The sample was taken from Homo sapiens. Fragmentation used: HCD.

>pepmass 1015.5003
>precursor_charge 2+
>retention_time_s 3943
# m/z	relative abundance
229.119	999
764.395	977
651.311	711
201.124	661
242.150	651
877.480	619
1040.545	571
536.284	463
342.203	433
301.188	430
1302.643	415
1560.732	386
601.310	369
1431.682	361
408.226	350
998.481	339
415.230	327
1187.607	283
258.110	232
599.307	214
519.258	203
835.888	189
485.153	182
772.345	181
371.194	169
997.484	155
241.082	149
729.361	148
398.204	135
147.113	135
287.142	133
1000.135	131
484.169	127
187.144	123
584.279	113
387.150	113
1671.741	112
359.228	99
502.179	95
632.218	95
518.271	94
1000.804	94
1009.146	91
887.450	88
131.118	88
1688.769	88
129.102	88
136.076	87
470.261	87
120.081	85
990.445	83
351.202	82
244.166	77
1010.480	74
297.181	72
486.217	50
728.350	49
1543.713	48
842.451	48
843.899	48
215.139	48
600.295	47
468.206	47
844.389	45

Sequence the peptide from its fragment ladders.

A neutral mass of 2028.986 Da follows from the precursor at m/z 1015.5003 with charge 2+.

y ladder, read from the C-terminal end, beginning with water plus a proton (19.018):
y1 147.113: +128.095 = K
y3 351.202: +204.089 = possibly F + G
y4 408.226: +57.024 = G
y5 536.284: +128.058 = Q
y6 651.311: +115.027 = D
y7 764.395: +113.084 = L/I
y8 877.480: +113.085 = L/I
y9 1040.545: +163.065 = Y
y10 1187.607: +147.062 = F
y11 1302.643: +115.036 = D
y12 1431.682: +129.039 = E
y13 1560.732: +129.050 = E
Whole peptide (MH+) minus the last y ion: 469.26 = a gap, not read here

For the b series, read from the N-terminus and start from a proton (1.007):
b2 229.119: +228.112 = possibly D + L/I, or E + V, or M + P
b3 342.203: +113.084 = L/I
b4 470.261: +128.058 = Q
b5 599.307: +129.046 = E
b6 728.350: +129.043 = E
b8 990.445: +262.095 = possibly D + F, or M + M

The steps fix [228.112 Da]LQEEDFYLLDQG[204.089 Da]K, where a mass stands for residues that they leave open. L is written for L/I.

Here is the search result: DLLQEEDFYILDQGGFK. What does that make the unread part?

228.112 Da is DL, whose residues add up to 228.111.
204.089 Da is GF, whose residues add up to 204.090.
The whole peptide comes to 2028.968 Da, against 2028.986 measured.

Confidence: 99%
Annotation: [(120.081, "imm(F)"), (129.102, "y1-H2O"), (136.076, "imm(Y)"), (147.113, "y1"), (201.124, "a2"), (229.119, "b2"), (242.150, "internal LQ"), (258.110, "internal QE"), (342.203, "b3"), (351.202, "y3"), (371.194, "internal LQE"), (387.150, "internal QEE"), (408.226, "y4"), (470.261, "b4"), (502.179, "internal QEED"), (519.258, "y5-NH3"), (536.284, "y5"), (599.307, "b5"), (651.311, "y6"), (728.350, "b6"), (764.395, "y7"), (772.345, "y13-NH3²⁺"), (835.888, "y14-H2O²⁺"), (877.480, "y8"), (990.445, "b8"), (1040.545, "y9"), (1187.607, "y10"), (1302.643, "y11"), (1431.682, "y12"), (1543.713, "y13-NH3"), (1560.732, "y13"), (1671.741, "y14-NH3"), (1688.769, "y14")]